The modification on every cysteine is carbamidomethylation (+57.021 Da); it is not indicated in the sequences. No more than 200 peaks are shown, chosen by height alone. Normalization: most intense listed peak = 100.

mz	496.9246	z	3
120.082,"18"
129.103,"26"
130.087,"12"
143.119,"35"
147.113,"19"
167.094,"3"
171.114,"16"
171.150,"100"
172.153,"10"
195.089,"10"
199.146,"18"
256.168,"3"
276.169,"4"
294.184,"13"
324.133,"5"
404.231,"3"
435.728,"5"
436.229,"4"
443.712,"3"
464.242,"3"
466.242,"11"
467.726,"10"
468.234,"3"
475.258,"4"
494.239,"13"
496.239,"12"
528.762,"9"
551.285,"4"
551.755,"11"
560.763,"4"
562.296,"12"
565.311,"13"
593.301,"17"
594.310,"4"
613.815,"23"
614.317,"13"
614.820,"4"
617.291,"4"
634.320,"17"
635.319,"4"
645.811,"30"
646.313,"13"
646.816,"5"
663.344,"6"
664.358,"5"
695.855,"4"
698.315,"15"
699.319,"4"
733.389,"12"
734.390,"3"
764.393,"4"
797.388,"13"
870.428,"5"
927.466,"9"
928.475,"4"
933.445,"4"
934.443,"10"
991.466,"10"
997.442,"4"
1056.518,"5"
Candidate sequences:
#1 VVGLEGHVM(+15.99)EQFK, 99%
Mods: oxidation on M9 | Share of listed intensity explained: 81% | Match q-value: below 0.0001 | Order taken from the database: E10-Q11
Annotated peaks: 120.082 (imm(F)) | 129.103 (y1-H2O) | 130.087 (y1-NH3) | 143.119 (internal GL-CO) | 147.113 (y1) | 167.094 (internal GH-CO) | 171.114 (internal GL) | 171.150 (a2) | 172.153 (a2 iso1) | 195.089 (internal GH) | 199.146 (b2) | 256.168 (b3) | 276.169 (y2-H2O) | 294.184 (y2) | 324.133 (internal EGH) | 404.231 (y3-H2O) | 435.728 (y7-CH4SO²⁺) | 436.229 (y7-CH4SO²⁺ iso1) | 467.726 (y7²⁺) | 528.762 (y9-CH4SO²⁺) | 551.285 (y4) | 551.755 (y9-H2O²⁺) | 560.763 (y9²⁺) | 613.815 (y11-CH4SO²⁺) | 614.317 (y11-CH4SO²⁺ iso1) | 614.820 (y11-CH4SO²⁺ iso2) | 617.291 (y10²⁺) | 634.320 (y5-CH4SO) | 635.319 (y5-CH4SO iso1) | 645.811 (y11²⁺) | 646.313 (y11²⁺ iso1) | 646.816 (y11²⁺ iso2) | 698.315 (y5) | 699.319 (y5 iso1) | 733.389 (y6-CH4SO) | 734.390 (y6-CH4SO iso1) | 797.388 (y6) | 927.466 (y8-CH4SO) | 928.475 (y8-CH4SO iso1) | 934.443 (y7) | 991.466 (y8) | 1056.518 (y9-CH4SO)

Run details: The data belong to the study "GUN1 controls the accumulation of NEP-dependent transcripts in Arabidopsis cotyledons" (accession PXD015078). In terms of species, the sample is from Arabidopsis thaliana. Sample conditions: strain: Col-0; genotype: wild type; material: seedlings (cotyledons); treatment: lincomycin; time: 6 days after sowing; extract: soluble protein fraction. Protein digestion was performed with trypsin. The instrument in this experiment was Q Exactive.